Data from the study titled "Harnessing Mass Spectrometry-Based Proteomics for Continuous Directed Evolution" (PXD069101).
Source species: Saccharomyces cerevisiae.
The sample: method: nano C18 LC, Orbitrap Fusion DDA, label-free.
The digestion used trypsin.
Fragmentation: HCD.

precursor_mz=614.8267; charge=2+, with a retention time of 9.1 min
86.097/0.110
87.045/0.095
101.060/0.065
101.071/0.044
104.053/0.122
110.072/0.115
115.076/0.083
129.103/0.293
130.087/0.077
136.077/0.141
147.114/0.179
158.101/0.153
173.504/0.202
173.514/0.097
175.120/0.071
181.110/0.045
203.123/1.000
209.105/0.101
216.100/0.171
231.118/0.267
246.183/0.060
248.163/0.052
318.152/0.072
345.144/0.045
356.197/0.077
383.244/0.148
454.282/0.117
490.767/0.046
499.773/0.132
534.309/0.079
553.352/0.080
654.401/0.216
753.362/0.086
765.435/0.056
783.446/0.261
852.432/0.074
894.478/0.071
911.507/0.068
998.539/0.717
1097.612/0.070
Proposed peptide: MVSQETVAHVK
P(correct): 0.99
Calculated monoisotopic mass: 1227.6282 Da | Precursor mass error: +8.7 ppm | Intensity explained: 77% | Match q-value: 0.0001 | Source protein: Glutaredoxin-2 (GRX2, P17695) | Organism: Saccharomyces cerevisiae | Order not fixed by the main ion series: none
Ion assignments:
mz,ion
147.114,y1
246.183,y2
383.244,y3
454.282,y4
553.352,y5
654.401,y6
783.446,y7
911.507,y8
998.539,y9
499.773,y9²⁺
1097.612,y10
231.118,b2
318.152,b3
129.103,y1-H2O
130.087,y1-NH3
765.435,y7-H2O
894.478,y8-NH3
490.767,y9-H2O²⁺
203.123,a2
181.110,internal AH-CO
209.105,internal AH
216.100,internal SQ
345.144,internal SQE
101.071,Imm-Q
104.053,Imm-M
110.072,Imm-H